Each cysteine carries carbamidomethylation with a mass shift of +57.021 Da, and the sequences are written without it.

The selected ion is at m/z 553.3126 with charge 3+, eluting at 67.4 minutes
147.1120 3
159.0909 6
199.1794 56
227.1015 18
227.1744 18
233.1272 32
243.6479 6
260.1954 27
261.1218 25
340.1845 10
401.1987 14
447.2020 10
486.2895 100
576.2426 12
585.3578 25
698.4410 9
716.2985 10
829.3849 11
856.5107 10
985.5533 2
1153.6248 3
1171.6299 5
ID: LLPYWEGTIVPEIK
Est. probability: 0.99
Lower-ranked matches: none found
PTMs: none
Elemental formula: C81H124N16O21
Calculated mass: 1656.9127 Da
Error: +2.0 ppm
Share of listed intensity explained: 95%
Bond coverage: 9 of 13
Assigned peaks:
147.1120 3 y1
159.0909 6 imm(W)
199.1794 56 a2
227.1015 18 int PE
227.1744 18 b2
233.1272 32 int PY-CO
243.6479 6 y4 2+
260.1954 27 y2
261.1218 25 int PY
340.1845 10 int PEI
401.1987 14 int EGTI
447.2020 10 int PYW
486.2895 100 y4
576.2426 12 int PYWE
585.3578 25 y5
698.4410 9 y6
716.2985 10 ?
829.3849 11 ?
856.5107 10 y8
985.5533 2 y9
1153.6248 3 y10-H2O
1171.6299 5 y10

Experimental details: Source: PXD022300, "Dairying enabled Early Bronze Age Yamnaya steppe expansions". Ancient dental calculus from individuals of the western Eurasian steppe, from the Eneolithic to the Late Bronze Age, was analysed by shotgun palaeoproteomics. The aim was to detect dietary milk proteins and their animal source, and to test whether dairying began at the start of the Early Bronze Age. Each run is one individual's calculus extract. Peptides were generated by digestion with trypsin. Analysis was carried out on Q Exactive HF.